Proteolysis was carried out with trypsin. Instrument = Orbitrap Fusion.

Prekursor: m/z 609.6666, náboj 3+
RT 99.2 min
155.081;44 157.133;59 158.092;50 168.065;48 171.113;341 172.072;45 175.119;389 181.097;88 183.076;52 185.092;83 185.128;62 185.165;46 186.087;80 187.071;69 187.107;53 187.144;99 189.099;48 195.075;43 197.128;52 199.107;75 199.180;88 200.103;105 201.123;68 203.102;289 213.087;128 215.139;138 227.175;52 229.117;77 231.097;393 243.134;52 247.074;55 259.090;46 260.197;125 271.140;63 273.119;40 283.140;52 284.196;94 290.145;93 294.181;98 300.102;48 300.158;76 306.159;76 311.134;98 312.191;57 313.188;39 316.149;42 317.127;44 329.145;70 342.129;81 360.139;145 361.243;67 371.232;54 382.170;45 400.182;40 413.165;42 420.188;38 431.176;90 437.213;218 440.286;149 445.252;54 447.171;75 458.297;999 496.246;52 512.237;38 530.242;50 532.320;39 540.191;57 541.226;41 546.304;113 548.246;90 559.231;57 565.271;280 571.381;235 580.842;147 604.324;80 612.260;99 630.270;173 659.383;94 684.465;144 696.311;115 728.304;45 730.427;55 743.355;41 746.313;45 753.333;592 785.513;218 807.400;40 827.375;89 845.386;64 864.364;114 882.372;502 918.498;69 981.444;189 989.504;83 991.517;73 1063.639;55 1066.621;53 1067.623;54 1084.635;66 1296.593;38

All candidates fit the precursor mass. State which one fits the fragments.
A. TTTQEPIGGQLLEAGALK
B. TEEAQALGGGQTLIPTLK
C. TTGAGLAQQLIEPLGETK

Choice B, TEEAQALGGGQTLIPTLK. b and y ions matched: 2 for A, 13 for B and 1 for C.

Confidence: 0.99
Peaks accounted for: int GGG 172.072, a(2) 203.102, b(2)-H2O 213.087, b(2) 231.097, y(2) 260.197, int AQA 271.140, int IPT-H2O 294.181, int EAQ-H2O 311.134, int IPT 312.191, int QAL 313.188, int EAQ 329.145, b(3)-H2O 342.129, b(3) 360.139, y(3) 361.243, int EAQA 400.182, b(4)-H2O 413.165, b(4) 431.176, y(4)-H2O 440.286, y(4) 458.297, b(5)-H2O 541.226, b(5) 559.231, y(5) 571.381, b(6)-H2O 612.260, b(6) 630.270, y(6) 684.465, b(7) 743.355, y(7) 785.513, y(11)-H2O 1066.621, y(11)-H2O M+1 1067.623, y(11) 1084.635
Probably co-isolated: GLETETDVVEGMQFDR/3 at m/z 609.28, with b(2) 171.113, y(1) 175.119, y(2) 290.145, y(3) 437.213, b(5) 530.242, y(4) 565.271, y(5) 696.311, b(7) 746.313, y(6) 753.333, b(8) 845.386, y(7) 882.372, y(8) 981.444, y(11) 1296.593